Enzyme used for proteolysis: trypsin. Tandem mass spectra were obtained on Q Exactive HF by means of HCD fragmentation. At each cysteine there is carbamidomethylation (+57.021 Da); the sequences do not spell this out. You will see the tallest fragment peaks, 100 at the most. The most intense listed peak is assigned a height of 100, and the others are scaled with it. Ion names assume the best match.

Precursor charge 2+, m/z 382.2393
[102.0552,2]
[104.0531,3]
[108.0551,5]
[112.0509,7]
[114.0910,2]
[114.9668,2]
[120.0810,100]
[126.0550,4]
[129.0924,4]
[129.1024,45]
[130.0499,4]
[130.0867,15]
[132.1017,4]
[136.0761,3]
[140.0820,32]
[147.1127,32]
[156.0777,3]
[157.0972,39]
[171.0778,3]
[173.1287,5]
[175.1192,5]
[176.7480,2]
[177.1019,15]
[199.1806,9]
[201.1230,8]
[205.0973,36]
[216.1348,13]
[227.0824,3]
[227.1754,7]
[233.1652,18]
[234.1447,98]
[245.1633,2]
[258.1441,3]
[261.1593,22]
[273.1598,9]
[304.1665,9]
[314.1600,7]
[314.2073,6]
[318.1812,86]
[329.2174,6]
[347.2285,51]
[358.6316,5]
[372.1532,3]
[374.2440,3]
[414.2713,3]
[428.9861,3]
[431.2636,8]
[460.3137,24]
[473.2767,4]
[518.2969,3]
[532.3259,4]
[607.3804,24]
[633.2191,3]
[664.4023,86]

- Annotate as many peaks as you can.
  147.1127 [y1], 234.1447 [y2], 347.2285 [y3], 460.3137 [y4], 607.3804 [y5], 664.4023 [y6], 157.0972 [b2], 304.1665 [b3], 130.0867 [y1-NH3], 216.1348 [y2-H2O], 329.2174 [y3-H2O], 129.1024 [a2], 173.1287 [int(IS-CO)], 177.1019 [int(GF-CO)], 199.1806 [int(LI-CO)], 201.1230 [int(IS)], 205.0973 [int(GF)], 227.1754 [int(LI)], 233.1652 [int(FL-CO)], 261.1593 [int(FL)], 314.2073 [int(LIS)], 318.1812 [int(GFL)], 374.2440 [int(FLI)], 431.2636 [int(GFLI)], 120.0810 [imm F]

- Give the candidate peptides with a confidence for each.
  VGFLISK [99%]

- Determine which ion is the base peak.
  m/z: 120.0810 | Ion: imm F | Description: the immonium ion of phenylalanine